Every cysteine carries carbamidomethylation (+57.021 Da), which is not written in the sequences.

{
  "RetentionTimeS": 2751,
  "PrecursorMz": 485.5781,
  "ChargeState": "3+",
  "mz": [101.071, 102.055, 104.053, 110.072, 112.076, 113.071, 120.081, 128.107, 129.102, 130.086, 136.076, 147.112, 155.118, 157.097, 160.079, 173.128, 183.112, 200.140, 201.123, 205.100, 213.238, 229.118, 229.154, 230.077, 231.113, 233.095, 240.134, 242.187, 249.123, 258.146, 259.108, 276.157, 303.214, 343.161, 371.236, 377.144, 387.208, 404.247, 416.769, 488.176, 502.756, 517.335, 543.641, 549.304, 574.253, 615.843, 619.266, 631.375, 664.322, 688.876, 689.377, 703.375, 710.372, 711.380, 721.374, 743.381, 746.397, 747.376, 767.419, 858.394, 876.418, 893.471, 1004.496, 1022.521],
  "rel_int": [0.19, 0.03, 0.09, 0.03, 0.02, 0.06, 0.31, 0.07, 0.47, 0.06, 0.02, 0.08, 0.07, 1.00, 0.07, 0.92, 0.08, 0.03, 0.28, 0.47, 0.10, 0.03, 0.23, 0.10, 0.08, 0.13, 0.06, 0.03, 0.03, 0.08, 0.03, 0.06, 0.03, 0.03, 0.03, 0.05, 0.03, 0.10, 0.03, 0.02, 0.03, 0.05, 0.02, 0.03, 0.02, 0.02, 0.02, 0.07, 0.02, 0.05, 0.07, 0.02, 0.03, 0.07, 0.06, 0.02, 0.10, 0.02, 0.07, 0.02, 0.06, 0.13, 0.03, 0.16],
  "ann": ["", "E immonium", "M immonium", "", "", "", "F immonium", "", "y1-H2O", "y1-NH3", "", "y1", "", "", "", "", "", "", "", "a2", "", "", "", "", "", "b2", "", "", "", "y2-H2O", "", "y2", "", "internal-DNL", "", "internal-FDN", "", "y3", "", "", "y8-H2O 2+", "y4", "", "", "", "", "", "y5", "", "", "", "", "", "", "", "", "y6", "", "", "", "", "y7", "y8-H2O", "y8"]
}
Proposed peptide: TMTVEFDNLKEK
How sure: 0.99
Chemical formula: C63H103N15O22S
Calculated mass: 1453.7123 Da
Error: +0.1 ppm
Bond coverage: 9 of 11
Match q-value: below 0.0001

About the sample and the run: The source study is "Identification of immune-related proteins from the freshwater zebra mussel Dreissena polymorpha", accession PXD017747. Sample source (organism): Dreissena polymorpha. The sample was digested using trypsin. Acquired on Q Exactive HF.